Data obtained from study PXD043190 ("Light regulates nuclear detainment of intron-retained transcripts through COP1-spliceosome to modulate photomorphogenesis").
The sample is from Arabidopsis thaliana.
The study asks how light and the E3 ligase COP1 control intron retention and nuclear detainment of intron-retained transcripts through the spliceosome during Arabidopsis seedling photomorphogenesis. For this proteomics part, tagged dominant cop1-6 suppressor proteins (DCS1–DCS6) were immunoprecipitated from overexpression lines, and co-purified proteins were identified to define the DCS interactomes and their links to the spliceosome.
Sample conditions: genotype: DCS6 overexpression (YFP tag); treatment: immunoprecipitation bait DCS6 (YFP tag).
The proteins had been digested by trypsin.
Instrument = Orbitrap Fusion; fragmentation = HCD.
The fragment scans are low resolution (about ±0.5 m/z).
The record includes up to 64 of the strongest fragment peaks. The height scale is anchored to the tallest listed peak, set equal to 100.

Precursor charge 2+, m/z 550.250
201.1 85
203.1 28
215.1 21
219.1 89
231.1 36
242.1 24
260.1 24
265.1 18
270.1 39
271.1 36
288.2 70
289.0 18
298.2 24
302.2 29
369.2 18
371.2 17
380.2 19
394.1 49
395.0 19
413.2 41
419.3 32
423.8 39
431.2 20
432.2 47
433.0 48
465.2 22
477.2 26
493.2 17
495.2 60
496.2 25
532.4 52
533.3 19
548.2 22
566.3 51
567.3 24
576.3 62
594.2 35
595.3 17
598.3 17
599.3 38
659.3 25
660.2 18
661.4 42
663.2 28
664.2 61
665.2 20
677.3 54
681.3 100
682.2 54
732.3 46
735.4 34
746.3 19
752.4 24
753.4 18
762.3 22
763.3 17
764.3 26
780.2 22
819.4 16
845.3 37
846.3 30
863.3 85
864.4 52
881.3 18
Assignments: 681.3: b5; 219.1: y2; 288.2: b2; 682.2: b5+i; 566.3: b4; 270.1: b2-18; 419.3: y4; 302.2: y3-18; 663.2: b5-18; 260.1: a2; 567.3: b4+i; 780.2: b6; 762.3: b6-18; 548.2: b4-18; 881.3: b7
Proposed peptides:
1) WTYDDVTVT - 98%
Chemical formula: C50H70N10O18; Calculated mass: 1098.4870 Da; Backbone bonds with an ion: 5 of 8; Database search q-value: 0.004; Protein match: Small ribosomal subunit protein uS7y (RPS5B, P51427); Termini: one end was not made by the enzyme; Residues the ladder does not order: W1-T2, Y3-D4, V8-T9